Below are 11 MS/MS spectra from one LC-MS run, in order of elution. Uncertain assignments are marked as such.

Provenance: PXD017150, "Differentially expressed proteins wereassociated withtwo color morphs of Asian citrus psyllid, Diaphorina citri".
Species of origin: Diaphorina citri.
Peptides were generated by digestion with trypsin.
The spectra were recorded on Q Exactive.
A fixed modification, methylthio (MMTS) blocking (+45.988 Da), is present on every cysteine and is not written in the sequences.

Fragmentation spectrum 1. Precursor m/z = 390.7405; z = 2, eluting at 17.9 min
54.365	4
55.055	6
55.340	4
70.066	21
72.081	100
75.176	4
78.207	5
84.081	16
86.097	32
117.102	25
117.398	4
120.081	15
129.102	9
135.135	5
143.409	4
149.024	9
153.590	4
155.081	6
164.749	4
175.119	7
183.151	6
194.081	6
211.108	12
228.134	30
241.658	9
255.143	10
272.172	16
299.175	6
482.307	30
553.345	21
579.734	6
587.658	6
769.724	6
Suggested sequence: no peptide assigned

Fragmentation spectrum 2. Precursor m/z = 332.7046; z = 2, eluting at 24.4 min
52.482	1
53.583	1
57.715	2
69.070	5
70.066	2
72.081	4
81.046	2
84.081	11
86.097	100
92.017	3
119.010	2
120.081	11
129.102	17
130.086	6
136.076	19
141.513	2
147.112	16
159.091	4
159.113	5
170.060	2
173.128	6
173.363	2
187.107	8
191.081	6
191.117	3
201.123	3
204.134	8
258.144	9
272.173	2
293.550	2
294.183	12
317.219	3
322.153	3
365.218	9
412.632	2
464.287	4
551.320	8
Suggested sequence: no peptide assigned

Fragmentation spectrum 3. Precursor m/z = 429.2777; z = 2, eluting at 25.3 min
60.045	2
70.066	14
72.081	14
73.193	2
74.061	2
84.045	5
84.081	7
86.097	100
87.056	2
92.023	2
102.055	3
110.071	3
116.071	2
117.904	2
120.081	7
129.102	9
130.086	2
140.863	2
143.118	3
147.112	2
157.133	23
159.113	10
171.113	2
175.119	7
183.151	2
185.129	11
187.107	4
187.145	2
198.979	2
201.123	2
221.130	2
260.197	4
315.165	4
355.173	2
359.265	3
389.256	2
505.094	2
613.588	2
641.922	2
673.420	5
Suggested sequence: no peptide assigned

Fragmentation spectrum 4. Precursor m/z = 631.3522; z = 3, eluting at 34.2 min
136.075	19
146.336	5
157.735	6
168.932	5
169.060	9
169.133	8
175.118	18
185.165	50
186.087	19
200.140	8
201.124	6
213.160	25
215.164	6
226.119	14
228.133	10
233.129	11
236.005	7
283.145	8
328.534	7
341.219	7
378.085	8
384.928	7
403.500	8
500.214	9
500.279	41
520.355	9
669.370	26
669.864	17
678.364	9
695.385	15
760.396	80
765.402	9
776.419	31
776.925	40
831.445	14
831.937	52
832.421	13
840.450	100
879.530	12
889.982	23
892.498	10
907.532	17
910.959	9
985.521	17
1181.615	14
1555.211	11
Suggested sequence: no peptide assigned

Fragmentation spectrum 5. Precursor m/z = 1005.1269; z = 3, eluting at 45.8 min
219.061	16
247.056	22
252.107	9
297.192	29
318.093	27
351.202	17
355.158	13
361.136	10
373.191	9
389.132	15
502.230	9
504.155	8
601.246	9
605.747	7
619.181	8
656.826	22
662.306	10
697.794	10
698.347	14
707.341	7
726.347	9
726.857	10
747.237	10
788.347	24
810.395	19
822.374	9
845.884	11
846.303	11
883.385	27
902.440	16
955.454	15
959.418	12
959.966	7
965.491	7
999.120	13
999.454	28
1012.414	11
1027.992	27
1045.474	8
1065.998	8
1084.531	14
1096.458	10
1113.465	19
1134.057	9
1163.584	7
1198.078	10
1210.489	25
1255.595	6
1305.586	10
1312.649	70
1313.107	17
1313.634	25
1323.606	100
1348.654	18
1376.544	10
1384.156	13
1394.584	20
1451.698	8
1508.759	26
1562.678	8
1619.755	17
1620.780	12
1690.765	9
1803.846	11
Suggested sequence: no peptide assigned

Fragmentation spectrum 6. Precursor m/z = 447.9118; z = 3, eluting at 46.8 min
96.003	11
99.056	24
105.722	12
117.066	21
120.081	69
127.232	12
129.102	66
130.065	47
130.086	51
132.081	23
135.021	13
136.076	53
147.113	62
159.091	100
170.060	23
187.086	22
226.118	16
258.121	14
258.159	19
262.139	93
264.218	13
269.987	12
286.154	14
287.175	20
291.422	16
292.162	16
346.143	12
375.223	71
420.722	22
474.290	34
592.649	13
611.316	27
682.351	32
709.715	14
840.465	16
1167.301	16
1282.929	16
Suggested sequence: KNQSPQQRIDK
Assignment confidence: tentative, 55%
Alternative assignments: other, tentative, 45%
Fragment matches: [(129.102, "y(1)-H2O+"), (130.086, "y(1)-NH3+"), (147.113, "y(1)+"), (226.118, "b(2)-NH3+"), (262.139, "y(2)+"), (375.223, "y(3)+")]

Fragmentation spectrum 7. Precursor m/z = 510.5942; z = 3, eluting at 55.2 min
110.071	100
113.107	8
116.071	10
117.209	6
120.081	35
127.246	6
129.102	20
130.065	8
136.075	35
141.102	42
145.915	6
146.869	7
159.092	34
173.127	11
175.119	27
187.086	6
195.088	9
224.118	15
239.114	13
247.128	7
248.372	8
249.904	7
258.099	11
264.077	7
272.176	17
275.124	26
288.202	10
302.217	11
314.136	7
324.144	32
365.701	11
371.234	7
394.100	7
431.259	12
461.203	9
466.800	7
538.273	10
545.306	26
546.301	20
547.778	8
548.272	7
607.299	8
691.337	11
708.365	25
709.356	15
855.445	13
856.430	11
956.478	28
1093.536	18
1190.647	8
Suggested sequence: no reliable match

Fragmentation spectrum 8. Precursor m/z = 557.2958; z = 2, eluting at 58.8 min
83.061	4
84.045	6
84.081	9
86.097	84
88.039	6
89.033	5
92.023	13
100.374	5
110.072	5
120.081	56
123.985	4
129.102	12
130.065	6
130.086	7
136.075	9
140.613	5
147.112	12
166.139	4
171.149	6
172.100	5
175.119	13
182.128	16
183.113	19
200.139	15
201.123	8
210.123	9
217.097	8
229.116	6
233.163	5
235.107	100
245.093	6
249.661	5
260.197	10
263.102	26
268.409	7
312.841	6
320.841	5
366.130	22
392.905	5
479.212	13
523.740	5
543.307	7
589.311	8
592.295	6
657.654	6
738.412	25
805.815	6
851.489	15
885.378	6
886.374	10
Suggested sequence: DFISYDLIK
Assignment confidence: fair, 65%
Alternative assignments: other, speculative, 35%
Fragment matches: [(84.081, "Imm-K-NH3"), (86.097, "Imm-L/I"), (88.039, "a(1)+"), (120.081, "Imm-F"), (129.102, "y(1)-H2O+"), (130.086, "y(1)-NH3+"), (136.075, "Imm-Y"), (147.112, "y(1)+"), (183.113, "IS-H2O internal"), (201.123, "IS internal"), (229.116, "DL internal"), (235.107, "a(2)+"), (245.093, "b(2)-H2O+"), (260.197, "y(2)+"), (263.102, "b(2)+"), (366.130, "SYD internal"), (479.212, "ISYD internal"), (738.412, "y(6)+"), (851.489, "y(7)+")]

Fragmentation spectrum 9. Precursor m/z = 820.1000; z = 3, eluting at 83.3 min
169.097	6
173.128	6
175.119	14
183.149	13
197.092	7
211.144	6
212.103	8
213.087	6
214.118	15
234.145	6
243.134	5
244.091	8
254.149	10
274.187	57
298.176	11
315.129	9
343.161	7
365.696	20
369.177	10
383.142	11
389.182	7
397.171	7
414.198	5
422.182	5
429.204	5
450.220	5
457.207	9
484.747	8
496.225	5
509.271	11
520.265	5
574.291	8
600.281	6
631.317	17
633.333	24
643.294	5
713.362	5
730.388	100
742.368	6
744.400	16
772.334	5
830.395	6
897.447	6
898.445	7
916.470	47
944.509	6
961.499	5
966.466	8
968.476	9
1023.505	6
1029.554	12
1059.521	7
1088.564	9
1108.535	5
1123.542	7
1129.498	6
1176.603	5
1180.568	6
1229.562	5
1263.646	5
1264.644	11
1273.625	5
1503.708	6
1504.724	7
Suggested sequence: unassigned

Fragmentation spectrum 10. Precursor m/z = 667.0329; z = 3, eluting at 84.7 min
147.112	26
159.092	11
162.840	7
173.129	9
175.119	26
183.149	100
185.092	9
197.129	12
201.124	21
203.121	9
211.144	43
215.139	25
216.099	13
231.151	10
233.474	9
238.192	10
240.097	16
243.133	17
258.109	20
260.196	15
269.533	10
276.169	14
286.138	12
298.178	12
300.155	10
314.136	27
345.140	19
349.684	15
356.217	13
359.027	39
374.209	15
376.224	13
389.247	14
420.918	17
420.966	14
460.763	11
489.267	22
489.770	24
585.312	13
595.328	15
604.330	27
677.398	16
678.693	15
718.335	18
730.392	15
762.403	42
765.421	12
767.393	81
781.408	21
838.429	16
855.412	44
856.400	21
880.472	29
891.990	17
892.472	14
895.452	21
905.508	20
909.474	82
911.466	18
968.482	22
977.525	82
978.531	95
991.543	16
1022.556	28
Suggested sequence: unidentified

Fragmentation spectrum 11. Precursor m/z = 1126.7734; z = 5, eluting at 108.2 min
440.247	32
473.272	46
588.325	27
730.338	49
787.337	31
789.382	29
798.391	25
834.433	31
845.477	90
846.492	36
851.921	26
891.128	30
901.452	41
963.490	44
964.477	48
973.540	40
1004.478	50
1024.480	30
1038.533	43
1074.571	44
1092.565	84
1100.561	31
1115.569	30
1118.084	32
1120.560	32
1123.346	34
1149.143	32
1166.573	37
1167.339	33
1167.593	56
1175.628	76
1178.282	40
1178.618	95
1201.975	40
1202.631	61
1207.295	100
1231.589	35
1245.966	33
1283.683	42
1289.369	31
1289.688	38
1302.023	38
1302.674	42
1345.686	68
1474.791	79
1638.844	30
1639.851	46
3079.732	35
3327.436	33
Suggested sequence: none found